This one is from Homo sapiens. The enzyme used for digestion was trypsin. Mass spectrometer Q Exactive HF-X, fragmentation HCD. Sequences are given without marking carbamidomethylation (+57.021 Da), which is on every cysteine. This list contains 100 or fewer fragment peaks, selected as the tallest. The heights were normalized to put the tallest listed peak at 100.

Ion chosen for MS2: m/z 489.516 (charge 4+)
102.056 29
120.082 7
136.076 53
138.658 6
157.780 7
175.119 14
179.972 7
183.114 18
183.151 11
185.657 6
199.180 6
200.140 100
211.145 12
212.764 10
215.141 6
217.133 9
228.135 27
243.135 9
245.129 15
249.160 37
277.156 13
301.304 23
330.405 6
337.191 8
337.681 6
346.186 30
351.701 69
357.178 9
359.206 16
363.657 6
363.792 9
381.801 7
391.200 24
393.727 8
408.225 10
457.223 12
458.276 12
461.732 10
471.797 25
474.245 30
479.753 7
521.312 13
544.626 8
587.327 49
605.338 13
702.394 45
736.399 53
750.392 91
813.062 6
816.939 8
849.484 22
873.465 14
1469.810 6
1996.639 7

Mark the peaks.
175.119 is y1, 346.186 is y3, 474.245 is y4, 587.327 is y5, 750.392 is y6, 211.145 is b2, 521.312 is b5, 736.399 is b7, 849.484 is b8, 457.223 is y4-NH3, 605.338 is b6-NH3, 183.151 is a2, 357.178 is internal-NLE, 391.200 is internal-NLY, 408.225 is internal-PPVN, 102.056 is Imm-E, 136.076 is Imm-Y

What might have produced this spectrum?
IPPVNTNLENLYLQGNR, probability 99%

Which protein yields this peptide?
Fibromodulin (FMOD, Q06828), residues 308 to 324.

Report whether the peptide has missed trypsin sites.
The peptide contains none.

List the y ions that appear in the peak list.
y1, y3, y4, y5 and y6.

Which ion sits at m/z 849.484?
The peak at m/z 849.484 is the ion b8, which here means the first 8 residues (IPPVNTNL), charge 1+.